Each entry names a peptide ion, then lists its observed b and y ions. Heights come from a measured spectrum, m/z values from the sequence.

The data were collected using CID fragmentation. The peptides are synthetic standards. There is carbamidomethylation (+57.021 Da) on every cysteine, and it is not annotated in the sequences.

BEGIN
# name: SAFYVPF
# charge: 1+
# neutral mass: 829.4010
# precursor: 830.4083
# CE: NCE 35
Mass,rel. int.,ion
263.139,0.02,y2
306.145,0.03,b3
362.207,0.01,y3
469.208,0.12,b4
568.277,1.00,b5
665.329,0.02,b6
END

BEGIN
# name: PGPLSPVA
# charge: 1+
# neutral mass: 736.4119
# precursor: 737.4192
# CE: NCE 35
Mass,rel. int.,ion
252.134,0.04,b3
286.176,0.08,y3
365.218,0.22,b4
373.208,0.13,y4
452.250,1.00,b5
549.303,0.07,b6
583.345,0.38,y6
640.366,0.08,y7
648.372,0.54,b7
END

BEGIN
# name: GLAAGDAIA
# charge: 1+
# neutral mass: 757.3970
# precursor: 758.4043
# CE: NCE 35
Mass,rel. int.,ion
485.235,0.04,b6
517.262,0.06,y6
556.273,0.18,b7
588.299,0.04,y7
669.357,1.00,b8
END

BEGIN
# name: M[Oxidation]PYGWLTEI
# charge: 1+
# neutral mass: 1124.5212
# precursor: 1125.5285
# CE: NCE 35
Mass,rel. int.,ion
362.192,0.01,y3
408.159,0.06,b3
465.180,0.05,b4
475.276,0.03,y4
651.260,0.34,b5
661.356,0.05,y5
718.377,0.25,y6
764.344,0.87,b6
865.391,0.44,b7
881.440,0.32,y7
978.493,0.06,y8
994.434,1.00,b8
END